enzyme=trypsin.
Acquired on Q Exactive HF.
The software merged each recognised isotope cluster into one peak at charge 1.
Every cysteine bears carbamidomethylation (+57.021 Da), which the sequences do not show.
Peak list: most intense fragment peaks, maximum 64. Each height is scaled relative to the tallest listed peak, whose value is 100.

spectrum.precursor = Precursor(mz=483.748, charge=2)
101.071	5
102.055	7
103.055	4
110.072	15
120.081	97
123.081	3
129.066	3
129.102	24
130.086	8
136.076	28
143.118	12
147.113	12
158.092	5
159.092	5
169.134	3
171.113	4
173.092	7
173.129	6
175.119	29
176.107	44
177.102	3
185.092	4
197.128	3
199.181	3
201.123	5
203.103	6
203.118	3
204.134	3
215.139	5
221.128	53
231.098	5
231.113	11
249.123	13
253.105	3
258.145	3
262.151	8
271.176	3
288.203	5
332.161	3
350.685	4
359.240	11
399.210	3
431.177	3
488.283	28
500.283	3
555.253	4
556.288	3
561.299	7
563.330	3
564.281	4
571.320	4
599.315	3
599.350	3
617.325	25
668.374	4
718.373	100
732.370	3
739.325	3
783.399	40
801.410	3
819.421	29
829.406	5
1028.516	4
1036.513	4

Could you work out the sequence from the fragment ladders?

Precursor m/z = 483.748, charge = 2+, neutral mass = 965.481 Da.

The y ions, taken from the C-terminus, build up from water plus a proton (19.018):
y1 175.119: +156.101 = R
y2 288.203: +113.084 = L/I
y3 359.240: +71.037 = A
y4 488.283: +129.043 = E
y5 617.325: +129.042 = E
y6 718.373: +101.048 = T
y7 819.421: +101.048 = T
Intact peptide (MH+) less the final y ion: 147.07 = F

The matched peptide reads FTTEEALR and has a calculated mass of 965.482 Da. Telling L from I takes more than these masses.

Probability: 99%
Matched peaks: 102.055 (imm. E), 120.081 (imm. F), 158.092 (y1-NH3), 175.119 (y1), 185.092 (internal-TT-H2O), 203.103 (internal-TT), 221.128 (a2), 231.098 (internal-TE), 231.113 (b2-H2O), 249.123 (b2), 271.176 (y2-NH3), 288.203 (y2), 332.161 (b3-H2O), 350.685 (y6-H2O^2+), 359.240 (y3), 431.177 (internal-TEEA), 488.283 (y4), 599.315 (y5-H2O), 617.325 (y5), 718.373 (y6), 801.410 (y7-H2O), 819.421 (y7)